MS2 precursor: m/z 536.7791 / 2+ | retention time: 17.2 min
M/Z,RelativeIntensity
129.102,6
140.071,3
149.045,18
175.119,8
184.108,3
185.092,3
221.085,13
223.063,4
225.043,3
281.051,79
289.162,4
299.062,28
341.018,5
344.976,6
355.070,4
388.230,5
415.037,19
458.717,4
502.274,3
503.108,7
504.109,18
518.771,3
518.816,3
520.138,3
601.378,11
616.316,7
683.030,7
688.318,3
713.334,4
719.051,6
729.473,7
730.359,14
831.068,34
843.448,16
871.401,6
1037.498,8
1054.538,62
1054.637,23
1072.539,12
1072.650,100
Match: QTLNNNVNR
Confidence in the match: 0.90
Calculated mass: 1071.5421 Da
Matched intensity: 11%
Bonds covered: 7 of 8
Protein: Laminin subunit alpha-3 (LAMA3, Q16787)
Species: Homo sapiens
Order not fixed by the main ion series: Q1-T2
Matched peaks:
- 175.119: y1
- 289.162: y2
- 388.230: y3
- 502.274: y4
- 616.316: y5
- 713.334: y6-NH3
- 730.359: y6
- 843.448: y7

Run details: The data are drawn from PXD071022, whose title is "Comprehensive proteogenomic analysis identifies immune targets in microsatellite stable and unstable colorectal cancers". Origin (species): Homo sapiens. The sample: material: primary tumor tissue (colon); clinical group: colorectal adenocarcinoma; extract: HLA class I peptides (W6/32 immunoprecipitation). Sample preparation did not include digestion with a protease. The instrument was Orbitrap Ascend.